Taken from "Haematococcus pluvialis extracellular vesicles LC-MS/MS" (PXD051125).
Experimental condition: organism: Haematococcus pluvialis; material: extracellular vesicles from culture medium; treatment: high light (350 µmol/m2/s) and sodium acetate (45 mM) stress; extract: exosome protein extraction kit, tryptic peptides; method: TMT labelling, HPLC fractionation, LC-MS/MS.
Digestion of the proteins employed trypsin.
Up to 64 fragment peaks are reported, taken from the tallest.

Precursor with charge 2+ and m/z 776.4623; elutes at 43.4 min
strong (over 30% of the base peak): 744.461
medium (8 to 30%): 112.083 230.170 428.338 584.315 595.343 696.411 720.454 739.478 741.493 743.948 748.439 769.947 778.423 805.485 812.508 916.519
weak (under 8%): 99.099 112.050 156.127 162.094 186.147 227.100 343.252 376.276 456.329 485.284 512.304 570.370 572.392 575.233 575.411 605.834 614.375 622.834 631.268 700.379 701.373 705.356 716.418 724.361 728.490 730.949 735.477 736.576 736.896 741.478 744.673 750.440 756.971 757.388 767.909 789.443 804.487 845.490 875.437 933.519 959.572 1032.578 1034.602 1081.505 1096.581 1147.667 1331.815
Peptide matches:
1. (tmt)-LLYEPIM(ox)AK(tmt) [0.90]
Molecular formula: C67[13C]8H124N12[15N]2O18S
Monoisotopic mass: 1550.9148 Da
Precursor mass error: -3.0 ppm
Share of listed intensity explained: 33%
Order not shown by the fragments: I6-A8
Fragment ions:
* 376.28 = y1+ +K(tmt)
* 804.49 = y5+
* 933.52 = y6+ +E
* 1096.58 = y7+ +Y
* 343.25 = b1+ +(tmt)-L
* 456.33 = b2+ +L
* 748.44 = b4+ +YE
* 845.49 = b5+ +P
* 428.34 = a2+
* 744.46 = prec-CH4SO++
* 230.17 = cleaved tag